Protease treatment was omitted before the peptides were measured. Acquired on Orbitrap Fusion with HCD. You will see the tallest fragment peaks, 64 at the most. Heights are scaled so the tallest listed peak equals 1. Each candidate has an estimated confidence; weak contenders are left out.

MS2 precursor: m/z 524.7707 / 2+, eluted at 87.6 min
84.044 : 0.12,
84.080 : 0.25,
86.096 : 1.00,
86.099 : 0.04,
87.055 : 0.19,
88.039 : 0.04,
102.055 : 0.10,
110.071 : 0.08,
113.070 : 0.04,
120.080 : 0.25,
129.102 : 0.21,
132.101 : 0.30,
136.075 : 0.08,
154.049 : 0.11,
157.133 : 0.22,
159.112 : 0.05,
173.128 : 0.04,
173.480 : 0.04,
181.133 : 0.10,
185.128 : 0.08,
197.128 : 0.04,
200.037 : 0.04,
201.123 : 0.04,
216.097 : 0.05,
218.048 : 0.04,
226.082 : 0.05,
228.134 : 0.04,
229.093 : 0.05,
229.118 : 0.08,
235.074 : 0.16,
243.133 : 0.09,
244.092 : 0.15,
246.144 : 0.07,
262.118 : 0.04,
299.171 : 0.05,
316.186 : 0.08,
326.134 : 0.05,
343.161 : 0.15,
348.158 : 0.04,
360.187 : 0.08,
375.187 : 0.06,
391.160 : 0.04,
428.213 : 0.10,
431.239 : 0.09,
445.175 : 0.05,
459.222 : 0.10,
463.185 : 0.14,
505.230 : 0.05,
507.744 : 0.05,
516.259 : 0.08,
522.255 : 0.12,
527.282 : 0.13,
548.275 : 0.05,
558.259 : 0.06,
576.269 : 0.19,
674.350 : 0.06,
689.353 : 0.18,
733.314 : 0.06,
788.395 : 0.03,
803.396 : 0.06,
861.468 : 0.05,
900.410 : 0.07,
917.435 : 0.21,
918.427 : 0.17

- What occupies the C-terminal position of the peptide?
  It is leucine or isoleucine (L/I).

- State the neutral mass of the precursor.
  1047.527 Da, the result of (m/z minus 1.00728) times 2.

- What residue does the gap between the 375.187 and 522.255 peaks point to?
  The match is phenylalanine (F): gap 147.068, residue mass 147.068.

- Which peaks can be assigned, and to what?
  132.10 y1 | 375.19 y3 | 522.26 y4 | 185.13 b2 | 299.17 b3 | 428.21 b4 | 527.28 b5 | 674.35 b6 | 788.40 b7 | 917.44 b8 | 243.13 y2-H2O | 505.23 y4-NH3 | 900.41 b8-NH3 | 157.13 a2 | 516.26 precursor-NH3++ | 201.12 int(EV-CO) | 216.10 int(NE-CO) | 226.08 int(NE-H2O) | 228.13 int(IN) | 229.12 int(EV) | 244.09 int(NE) | 262.12 int(FN) | 343.16 int(NEV) | 391.16 int(FNE) | 84.04 immonium E-H2O | 86.10 immonium L/I | 87.06 immonium N | 102.06 immonium E | 120.08 immonium F

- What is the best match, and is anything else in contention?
  AINEVFNEL 0.95

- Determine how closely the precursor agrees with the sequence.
  Compared with the calculated m/z (524.7691), the error amounts to +3.0 ppm.

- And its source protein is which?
  Switch-associated protein 70 (SWAP70, Q9UH65), residues 199 to 207.

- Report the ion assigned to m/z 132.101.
  The peak at m/z 132.101 is y1: the last residue (L), charge 1+.